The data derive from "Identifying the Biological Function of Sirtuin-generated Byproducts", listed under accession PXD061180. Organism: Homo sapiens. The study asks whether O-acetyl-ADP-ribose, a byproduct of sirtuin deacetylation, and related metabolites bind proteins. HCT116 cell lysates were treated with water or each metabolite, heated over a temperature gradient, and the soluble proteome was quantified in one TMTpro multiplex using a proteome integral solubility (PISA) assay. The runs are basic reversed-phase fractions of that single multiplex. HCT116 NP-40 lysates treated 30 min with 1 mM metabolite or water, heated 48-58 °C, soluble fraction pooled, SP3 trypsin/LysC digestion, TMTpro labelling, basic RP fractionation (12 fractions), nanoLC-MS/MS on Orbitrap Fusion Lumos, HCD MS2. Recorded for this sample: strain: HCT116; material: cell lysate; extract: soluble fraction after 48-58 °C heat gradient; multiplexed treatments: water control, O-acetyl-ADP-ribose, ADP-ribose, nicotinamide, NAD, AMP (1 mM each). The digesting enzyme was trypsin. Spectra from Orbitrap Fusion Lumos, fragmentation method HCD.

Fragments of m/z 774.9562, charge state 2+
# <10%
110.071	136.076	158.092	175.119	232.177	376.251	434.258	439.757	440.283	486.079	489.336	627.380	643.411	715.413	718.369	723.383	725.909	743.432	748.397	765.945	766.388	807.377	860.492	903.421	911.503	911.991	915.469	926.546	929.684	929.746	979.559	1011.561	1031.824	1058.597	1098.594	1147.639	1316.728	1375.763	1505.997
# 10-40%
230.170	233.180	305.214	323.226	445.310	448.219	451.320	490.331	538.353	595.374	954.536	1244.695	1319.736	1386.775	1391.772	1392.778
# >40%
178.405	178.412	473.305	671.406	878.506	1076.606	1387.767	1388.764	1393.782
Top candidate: (tmtpro)-PAPTPWGSK(tmtpro) (99%)
Mods: a TMTpro tag on the N-terminus and a TMTpro tag on K9; Chemical formula: C60[13C]14H115N13[15N]4O18; Theoretical neutral mass: 1547.8957 Da; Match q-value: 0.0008; Source protein: Actin-related protein 2/3 complex subunit 1B (ARPC1B, O15143); Position in protein: 180-188; Protein's organism: Homo sapiens; Measured neutral mass: 1547.898 Da; Residues the ladder does not order: P5-W6
Peak assignments:
305.214 intact tag
439.757 y5(2+)
445.310 a2
451.320 y1
473.305 b2
538.353 y2
595.374 y3
643.411 a4
671.406 b4
765.945 precursor-H2O(2+)
860.492 y5-H2O
878.506 y5
926.546 a6
954.536 b6
979.559 y6
1011.561 b7
1058.597 y7-H2O
1076.606 y7
1098.594 b8
1147.639 y8